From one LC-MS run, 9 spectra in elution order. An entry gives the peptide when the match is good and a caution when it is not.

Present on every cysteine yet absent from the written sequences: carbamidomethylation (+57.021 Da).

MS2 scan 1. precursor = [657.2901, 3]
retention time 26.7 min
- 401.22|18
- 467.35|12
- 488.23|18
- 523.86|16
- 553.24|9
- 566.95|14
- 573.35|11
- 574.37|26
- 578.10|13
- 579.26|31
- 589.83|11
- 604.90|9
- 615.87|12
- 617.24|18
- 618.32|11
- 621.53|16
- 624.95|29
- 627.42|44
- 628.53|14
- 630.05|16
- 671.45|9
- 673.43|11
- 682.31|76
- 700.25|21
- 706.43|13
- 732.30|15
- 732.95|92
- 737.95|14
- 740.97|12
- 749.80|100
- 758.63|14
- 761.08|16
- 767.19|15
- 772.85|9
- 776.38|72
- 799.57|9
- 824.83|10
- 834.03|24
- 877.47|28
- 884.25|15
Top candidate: ESSDSTN(+0.98)TTIEDEDAKAR (fairly high)
What each peak is: 523.86 y(9)++, 574.37 y(10)++, 624.95 y(11)++, 682.31 y(12)++, 732.95 y(13)++, 776.38 y(14)++, 834.03 y(15)++, 877.47 y(16)++, 401.22 b(4)-H2O, 488.23 b(5)-H2O

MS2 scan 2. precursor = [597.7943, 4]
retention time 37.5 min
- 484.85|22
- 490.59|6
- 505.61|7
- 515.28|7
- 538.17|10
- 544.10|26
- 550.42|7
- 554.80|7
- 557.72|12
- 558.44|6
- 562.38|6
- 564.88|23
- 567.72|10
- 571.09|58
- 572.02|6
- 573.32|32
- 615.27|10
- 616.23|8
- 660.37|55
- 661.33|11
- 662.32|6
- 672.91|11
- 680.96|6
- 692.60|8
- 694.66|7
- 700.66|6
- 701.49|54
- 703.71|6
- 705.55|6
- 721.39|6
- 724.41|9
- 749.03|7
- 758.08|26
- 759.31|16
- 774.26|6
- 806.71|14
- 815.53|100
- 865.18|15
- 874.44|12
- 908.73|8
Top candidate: GSGREEEKGVVTN(+0.98)GLDVSPAEEK (fairly high)
What each peak is: 573.32 y(5), 660.37 y(6), 874.44 y(8), 515.28 b(10)++, 564.88 b(11)++, 615.27 b(12)++, 672.91 b(13)++, 701.49 b(14)++, 758.08 b(15)++, 815.53 b(16)++, 544.10 b(16)+++, 865.18 b(17)++, 908.73 b(18)++, 661.33 y(6) iso1

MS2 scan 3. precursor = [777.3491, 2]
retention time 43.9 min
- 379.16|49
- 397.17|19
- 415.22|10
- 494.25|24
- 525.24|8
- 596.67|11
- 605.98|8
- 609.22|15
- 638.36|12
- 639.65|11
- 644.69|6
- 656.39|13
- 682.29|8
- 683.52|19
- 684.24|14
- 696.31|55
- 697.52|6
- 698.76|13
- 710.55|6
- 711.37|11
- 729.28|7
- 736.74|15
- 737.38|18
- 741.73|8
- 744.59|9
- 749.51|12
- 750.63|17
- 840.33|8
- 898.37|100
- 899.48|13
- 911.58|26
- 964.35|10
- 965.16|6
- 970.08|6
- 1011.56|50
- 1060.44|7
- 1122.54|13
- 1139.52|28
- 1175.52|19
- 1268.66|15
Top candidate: (+27.99)-EKEQLMASDDFGR (fairly high)
What each peak is: 379.16 y(3), 494.25 y(4), 609.22 y(5), 696.31 y(6), 898.37 y(8), 1011.56 y(9), 1139.52 y(10), 1268.66 y(11), 698.76 y(12)++, 415.22 b(3), 656.39 b(5), 1060.44 b(9), 1175.52 b(10), 1122.54 y(10)-NH3, 397.17 b(3)-H2O, 525.24 b(4)-H2O, 638.36 b(5)-H2O, 840.33 b(7)-H2O, 899.48 y(8) iso1

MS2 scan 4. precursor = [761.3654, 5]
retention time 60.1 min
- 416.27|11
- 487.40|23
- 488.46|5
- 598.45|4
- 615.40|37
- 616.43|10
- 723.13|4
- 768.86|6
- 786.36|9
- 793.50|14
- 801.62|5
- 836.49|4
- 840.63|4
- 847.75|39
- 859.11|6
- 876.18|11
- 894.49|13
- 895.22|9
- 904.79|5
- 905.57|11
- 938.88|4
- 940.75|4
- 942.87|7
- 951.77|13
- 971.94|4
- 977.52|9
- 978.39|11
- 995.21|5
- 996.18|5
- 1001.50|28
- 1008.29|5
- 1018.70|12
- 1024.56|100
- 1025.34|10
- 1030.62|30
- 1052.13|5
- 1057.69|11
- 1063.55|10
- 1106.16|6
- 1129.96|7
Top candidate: DADETKEWIEEKNQALN(+0.98)TDNYGHDLASVQALQR (very low); DADETKEWIEEKNQALNTDNYGHDLASVQALQR selected as M+1 (very low); DADETKEWIEEKN(+0.98)QALNTDNYGHDLASVQALQR (very low); DADETKEWIEEKNQALNTDN(+0.98)YGHDLASVQALQR (very low)
What each peak is for the first candidate: 416.27 y(3), 487.40 y(4), 615.40 y(5), 801.62 y(7), 859.11 b(14)++, 1001.50 b(26)+++, 1030.62 b(27)+++, 1063.55 b(28)+++, 598.45 y(5)-NH3, 894.49 y(16)++ or b(15)++, 616.43 y(5) iso1

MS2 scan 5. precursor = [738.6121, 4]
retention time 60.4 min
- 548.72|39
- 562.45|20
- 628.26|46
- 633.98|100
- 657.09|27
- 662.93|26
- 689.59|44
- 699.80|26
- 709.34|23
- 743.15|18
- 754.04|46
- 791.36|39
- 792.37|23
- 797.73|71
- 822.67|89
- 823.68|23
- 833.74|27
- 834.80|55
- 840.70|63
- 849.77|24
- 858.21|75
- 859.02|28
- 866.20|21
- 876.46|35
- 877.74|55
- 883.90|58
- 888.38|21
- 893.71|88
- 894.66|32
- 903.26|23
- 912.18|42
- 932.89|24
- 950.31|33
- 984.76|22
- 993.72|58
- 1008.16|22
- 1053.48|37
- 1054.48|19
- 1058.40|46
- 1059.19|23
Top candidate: (+27.99)-KFEEFQTDLAAHEERVNEVSQFAAK (low); KFEEFQT(+27.99)DLAAHEERVNEVSQFAAK (very low); K(+27.99)FEEFQTDLAAHEERVNEVSQFAAK (very low)
These differ only in where the modification sits.
What each peak is for the first candidate: 993.72 y(9), 689.59 y(12)++, 754.04 y(13)++, 822.67 y(14)++, 548.72 y(14)+++, 858.21 y(15)++, 893.71 y(16)++, 950.31 y(17)++, 633.98 y(17)+++, 1058.40 y(19)++, 797.73 y(21)+++, 840.70 y(22)+++, 562.45 b(4), 709.34 b(5), 1053.48 b(8), 1054.48 b(8) iso1

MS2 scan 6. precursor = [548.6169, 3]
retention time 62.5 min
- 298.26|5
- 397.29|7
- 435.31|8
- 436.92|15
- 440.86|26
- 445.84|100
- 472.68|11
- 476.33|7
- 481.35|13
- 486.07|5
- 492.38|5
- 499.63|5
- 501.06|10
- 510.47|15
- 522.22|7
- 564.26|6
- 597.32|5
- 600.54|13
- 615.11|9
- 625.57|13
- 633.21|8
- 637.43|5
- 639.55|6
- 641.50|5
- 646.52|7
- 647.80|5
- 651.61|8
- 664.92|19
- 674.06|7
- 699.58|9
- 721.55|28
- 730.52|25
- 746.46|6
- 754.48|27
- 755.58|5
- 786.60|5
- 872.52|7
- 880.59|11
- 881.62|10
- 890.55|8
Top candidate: AILVDLEPGT(+27.99)MDSVR (medium); AILVDLEPGTMDS(+27.99)VR (very low)
These differ only in where the modification sits.
What each peak is for the first candidate: 476.33 y(4), 445.84 y(8)++, 674.06 y(12)++, 730.52 y(13)++, 298.26 b(3), 625.57 b(6), 754.48 b(7), 436.92 y(8)-H2O++, 664.92 y(12)-H2O++, 721.55 y(13)-H2O++, 510.47 y(9)++ or b(10)-H2O++, 755.58 b(7) iso1

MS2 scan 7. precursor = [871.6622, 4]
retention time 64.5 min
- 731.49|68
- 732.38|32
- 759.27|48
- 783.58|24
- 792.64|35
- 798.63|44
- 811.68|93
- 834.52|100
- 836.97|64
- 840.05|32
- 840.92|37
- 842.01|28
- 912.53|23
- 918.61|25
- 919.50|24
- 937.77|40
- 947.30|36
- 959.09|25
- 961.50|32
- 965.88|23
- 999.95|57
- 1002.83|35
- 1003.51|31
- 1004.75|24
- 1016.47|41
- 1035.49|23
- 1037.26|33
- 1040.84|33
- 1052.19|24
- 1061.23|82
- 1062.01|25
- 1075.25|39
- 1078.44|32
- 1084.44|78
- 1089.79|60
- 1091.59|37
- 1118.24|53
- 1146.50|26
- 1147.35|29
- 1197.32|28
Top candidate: KESESCDCLQGFQLTHSLGGGTGS(+27.99)GMGTLLISK (very low); KESESCDCLQGFQLTHSLGGGTGSGMGTLLIS(+27.99)K (very low); KESESCDCLQGFQLTHSLGGGTGSGMGT(+27.99)LLISK (very low)
These differ only in where the modification sits.
What each peak is for the first candidate: 731.49 y(7), 1091.59 y(11), 1061.23 b(18)++, 1089.79 b(19)++, 1118.24 b(20)++, 1146.50 b(21)++, 1197.32 b(22)++, 918.61 b(26)+++, 1052.19 b(18)-H2O++, 732.38 y(7) iso1

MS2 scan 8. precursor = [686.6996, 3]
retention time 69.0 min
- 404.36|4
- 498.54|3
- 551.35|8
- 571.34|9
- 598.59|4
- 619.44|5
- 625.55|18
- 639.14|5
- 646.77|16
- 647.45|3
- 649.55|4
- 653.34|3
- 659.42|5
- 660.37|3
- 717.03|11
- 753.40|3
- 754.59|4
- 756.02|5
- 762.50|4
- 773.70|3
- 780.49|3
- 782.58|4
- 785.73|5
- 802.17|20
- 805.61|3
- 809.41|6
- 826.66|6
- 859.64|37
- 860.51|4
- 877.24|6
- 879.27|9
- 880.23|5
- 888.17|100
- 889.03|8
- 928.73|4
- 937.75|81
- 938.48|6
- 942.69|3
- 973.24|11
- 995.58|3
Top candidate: LAVGN(+0.98)GLRPAIWEEFTQR (fairly high)
What each peak is: 404.36 y(3), 551.35 y(4), 809.41 y(6), 995.58 y(7), 639.14 y(10)++, 717.03 y(11)++, 773.70 y(12)++, 802.17 y(13)++, 859.64 y(14)++, 888.17 y(15)++, 937.75 y(16)++, 973.24 y(17)++, 782.58 b(8), 942.69 b(17)++, 625.55 b(12)++ or y(16)+++

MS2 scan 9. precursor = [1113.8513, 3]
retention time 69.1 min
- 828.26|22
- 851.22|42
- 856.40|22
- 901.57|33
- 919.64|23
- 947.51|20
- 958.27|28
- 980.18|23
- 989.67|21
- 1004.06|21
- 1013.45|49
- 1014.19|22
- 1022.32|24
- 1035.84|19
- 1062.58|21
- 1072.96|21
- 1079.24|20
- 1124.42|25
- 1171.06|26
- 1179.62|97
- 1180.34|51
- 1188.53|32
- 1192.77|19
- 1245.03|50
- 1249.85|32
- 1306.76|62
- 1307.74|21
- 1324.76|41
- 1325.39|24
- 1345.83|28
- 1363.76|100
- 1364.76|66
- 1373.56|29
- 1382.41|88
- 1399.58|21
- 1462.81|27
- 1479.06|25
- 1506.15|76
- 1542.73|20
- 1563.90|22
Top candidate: EAESCDCLQGFQLTHSLGGGTGS(+27.99)GMGTLLISK (very low); EAESCDCLQGFQLTHSLGGGT(+27.99)GSGMGTLLISK (very low); EAESCDCLQGFQLTHSLGGGTGSGMGTLLIS(+27.99)K (very low); EAESCDCLQGFQLTHSLGGGTGSGMGT(+27.99)LLISK (very low)
These differ only in where the modification sits.
What each peak is for the first candidate: 919.64 y(9), 1192.77 y(12), 1249.85 y(13), 1306.76 y(14), 1363.76 y(15), 1563.90 y(17), 851.22 y(18)++, 901.57 y(19)++, 958.27 y(20)++, 1022.32 y(21)++, 1124.42 y(23)++, 1188.53 y(24)++, 1245.03 y(25)++, 1324.76 y(26)++, 1382.41 y(27)++, 1506.15 y(29)++, 1345.83 y(15)-H2O, 947.51 b(8)-H2O, 980.18 b(17)-H2O++, 1307.74 y(14) iso1, 1364.76 y(15) iso1

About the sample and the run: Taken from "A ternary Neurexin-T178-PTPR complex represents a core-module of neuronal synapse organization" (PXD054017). Organisms in this study: Mus musculus and Rattus norvegicus. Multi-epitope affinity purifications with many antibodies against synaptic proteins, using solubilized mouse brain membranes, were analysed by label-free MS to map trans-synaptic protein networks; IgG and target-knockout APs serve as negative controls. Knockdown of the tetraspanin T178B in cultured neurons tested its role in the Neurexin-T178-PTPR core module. Sample conditions: material: brain membrane fraction; treatment: control IgG affinity purification; method: Orbitrap Elite, CID top10. The peptides come from proteins digested with trypsin. Fragmentation = CID. The fragment scans are low resolution (about ±0.5 m/z).